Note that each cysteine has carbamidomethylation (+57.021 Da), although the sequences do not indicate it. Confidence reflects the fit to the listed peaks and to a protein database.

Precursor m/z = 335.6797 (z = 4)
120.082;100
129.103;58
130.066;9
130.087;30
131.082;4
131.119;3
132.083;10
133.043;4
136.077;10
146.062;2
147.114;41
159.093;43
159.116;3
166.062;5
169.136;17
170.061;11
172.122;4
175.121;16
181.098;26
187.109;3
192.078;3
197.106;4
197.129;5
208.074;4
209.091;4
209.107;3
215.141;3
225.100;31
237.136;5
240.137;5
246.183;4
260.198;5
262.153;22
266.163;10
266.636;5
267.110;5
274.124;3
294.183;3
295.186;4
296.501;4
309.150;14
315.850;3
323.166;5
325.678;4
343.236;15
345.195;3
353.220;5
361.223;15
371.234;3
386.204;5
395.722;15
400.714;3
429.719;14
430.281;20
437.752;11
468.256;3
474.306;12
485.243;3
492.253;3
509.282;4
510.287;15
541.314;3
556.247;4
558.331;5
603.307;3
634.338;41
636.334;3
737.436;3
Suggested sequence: (pyro)-QPWAHEHKPVK
Reliability: firm, 99%
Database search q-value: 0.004; Source protein: NADP-dependent malic enzyme 2 (NADP-ME2, Q9LYG3); Protein's organism: Arabidopsis thaliana; Order taken from the database: Q1-P2, E6-K8
Labelled peaks: {"129.103": "y1-H2O+", "130.087": "y1-NH3+", "147.114": "y1+", "159.093": "imm W", "172.122": "y3++", "181.098": "a2+", "209.091": "b2+", "246.183": "y2+", "315.850": "y8+++", "343.236": "y3+", "437.752": "y7++", "737.436": "y6+"}

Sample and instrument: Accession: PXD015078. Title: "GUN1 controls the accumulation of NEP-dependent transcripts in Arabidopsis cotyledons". The sample analysed here came from Arabidopsis thaliana. The sample: strain: Col-0; genotype: wild type; material: seedlings (cotyledons); treatment: lincomycin; time: 6 days after sowing; extract: soluble protein fraction. Digest: trypsin. The instrument used was Q Exactive.